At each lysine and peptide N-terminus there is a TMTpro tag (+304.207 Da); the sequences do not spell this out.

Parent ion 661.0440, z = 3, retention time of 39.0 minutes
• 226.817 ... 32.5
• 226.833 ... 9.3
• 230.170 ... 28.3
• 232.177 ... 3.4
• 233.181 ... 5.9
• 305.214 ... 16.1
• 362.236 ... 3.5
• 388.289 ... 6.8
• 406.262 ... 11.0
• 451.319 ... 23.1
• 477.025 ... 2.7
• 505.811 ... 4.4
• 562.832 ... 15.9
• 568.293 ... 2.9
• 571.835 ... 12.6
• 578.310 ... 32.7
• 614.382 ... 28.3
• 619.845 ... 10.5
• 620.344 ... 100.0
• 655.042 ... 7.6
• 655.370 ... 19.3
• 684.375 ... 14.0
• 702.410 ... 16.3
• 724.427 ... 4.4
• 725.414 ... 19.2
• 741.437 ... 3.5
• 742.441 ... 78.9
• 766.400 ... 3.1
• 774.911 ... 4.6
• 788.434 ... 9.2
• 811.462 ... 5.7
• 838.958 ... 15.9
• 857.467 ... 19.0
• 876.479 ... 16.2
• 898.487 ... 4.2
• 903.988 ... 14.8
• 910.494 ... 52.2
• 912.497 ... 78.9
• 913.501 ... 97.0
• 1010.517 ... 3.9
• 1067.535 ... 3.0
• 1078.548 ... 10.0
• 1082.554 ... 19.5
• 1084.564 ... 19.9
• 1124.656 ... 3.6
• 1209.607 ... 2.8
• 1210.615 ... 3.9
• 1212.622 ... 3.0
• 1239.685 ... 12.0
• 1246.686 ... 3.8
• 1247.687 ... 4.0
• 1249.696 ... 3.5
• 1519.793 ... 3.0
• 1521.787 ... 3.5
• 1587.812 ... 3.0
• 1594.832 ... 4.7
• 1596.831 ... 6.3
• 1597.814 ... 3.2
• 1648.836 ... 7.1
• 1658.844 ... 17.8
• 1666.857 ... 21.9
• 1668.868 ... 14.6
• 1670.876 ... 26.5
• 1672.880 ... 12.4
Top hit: TGDKNN[Deamidated]QYK (confidence 0.99)
Elemental formula: C68[13C]21H144N16[15N]6O27 | Calculated mass: 1980.1098 Da | Matched intensity: 41% | Backbone bonds with an ion: 7 of 8 | Stretches of unproven order: G2-D3
Explained peaks: b6^2 = 620.344, y3 = 742.441, b3 = 578.310, y2 = 614.382, y1 = 451.319, prec-17^3 = 655.370, y3-17 = 725.414, y4 = 857.467, y6^2 = 702.410, whole tag = 305.214, b5^2 = 562.832, b7^2 = 684.375, b6 = 1239.685, b1 = 406.262, y8^2 = 788.434, prec-18^3 = 655.042, b4^2 = 505.811, y3-18 = 724.427, b5 = 1124.656

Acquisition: The proteins underwent trypsin digestion. Tandem mass spectra were obtained on Orbitrap Fusion Lumos.